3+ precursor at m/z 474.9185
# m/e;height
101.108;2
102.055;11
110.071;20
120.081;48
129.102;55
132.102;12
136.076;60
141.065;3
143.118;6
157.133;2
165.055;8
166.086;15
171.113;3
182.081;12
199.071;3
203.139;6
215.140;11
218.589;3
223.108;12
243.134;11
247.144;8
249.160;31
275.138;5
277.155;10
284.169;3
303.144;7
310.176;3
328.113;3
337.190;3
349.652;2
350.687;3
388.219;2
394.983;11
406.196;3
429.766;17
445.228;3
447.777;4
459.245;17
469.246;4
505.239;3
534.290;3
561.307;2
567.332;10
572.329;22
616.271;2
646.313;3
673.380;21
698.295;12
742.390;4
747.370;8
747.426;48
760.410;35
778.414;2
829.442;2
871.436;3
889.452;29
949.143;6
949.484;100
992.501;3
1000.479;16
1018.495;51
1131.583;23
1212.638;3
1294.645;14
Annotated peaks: 166.086 (y1 +F) | 303.144 (y2 +H) | 459.245 (y3 +R) | 572.329 (y4 +I) | 673.380 (y5 +T) | 337.190 (y5++) | 760.410 (y6 +S) | 889.452 (y7 +E) | 445.228 (y7++) | 1018.495 (y8 +E) | 1131.583 (y9 +L) | 1294.645 (y10 +Y) | 534.290 (b4) | 742.390 (y6-H2O) | 871.436 (y7-H2O) | 1000.479 (y8-H2O) | 275.138 (b2-NH3) | 388.219 (b3-NH3) | 646.313 (b5-NH3) | 101.108 (a1) | 469.246 (precursor-NH3+++) | 215.140 (int(TI)) | 243.134 (int(LE)) | 249.160 (int(YL-CO)) | 277.155 (int(YL)) | 406.196 (int(YLE)) | 102.055 (imm. E) | 110.071 (imm. H) | 120.081 (imm. F) | 136.076 (imm. Y)
ID: KYLEESTIRHF
Probability correct: 0.99
Also possible: nothing close
Modifications: none; Precursor error: +2.4 ppm; Backbone bonds with an ion: 10 of 10; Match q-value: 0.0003; Source protein: Angiomotin-like protein 1 (AMOTL1, Q8IY63); Protein positions: 690-700

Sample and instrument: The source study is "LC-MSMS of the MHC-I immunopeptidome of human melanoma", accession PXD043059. The material is from Homo sapiens. Sample details: extract: MHC class I immunoprecipitated peptides. The peptides were not produced by a protease digestion step. Instrument = orbitrap.